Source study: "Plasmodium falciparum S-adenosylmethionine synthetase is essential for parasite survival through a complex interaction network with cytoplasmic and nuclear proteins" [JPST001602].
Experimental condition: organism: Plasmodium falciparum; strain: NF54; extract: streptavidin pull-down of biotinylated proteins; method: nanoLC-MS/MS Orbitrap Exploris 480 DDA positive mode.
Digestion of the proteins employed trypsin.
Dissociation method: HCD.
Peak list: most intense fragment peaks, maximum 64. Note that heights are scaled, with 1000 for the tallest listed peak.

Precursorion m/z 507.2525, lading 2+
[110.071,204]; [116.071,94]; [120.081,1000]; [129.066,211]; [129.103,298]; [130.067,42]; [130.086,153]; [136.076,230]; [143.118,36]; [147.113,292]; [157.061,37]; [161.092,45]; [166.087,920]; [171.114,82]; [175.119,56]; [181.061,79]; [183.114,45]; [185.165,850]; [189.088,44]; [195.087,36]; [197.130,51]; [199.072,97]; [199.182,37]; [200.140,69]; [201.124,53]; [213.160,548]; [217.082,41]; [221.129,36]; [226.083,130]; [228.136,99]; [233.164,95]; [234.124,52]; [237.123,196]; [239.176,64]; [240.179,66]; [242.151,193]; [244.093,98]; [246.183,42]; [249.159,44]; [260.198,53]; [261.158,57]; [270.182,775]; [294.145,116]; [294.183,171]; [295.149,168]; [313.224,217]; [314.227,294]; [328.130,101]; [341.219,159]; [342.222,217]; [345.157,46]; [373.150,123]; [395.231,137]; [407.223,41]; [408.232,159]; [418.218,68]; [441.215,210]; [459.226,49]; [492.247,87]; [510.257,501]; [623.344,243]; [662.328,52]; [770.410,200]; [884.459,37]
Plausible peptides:
1. ENFIDTFK, 0.99
Modifications: none
Intensity explained: 31%
Bonds covered: 7 of 7
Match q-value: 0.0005
Measured neutral mass: 1012.490 Da
Fragment assignments: 120.08 (Imm-F), 129.10 (y1-H2O), 130.09 (y1-NH3), 147.11 (y1), 226.08 (b2-H2O), 244.09 (b2), 294.18 (y2), 373.15 (b3-H2O), 395.23 (y3), 492.25 (y4-H2O), 510.26 (y4), 623.34 (y5), 770.41 (y6), 884.46 (y7)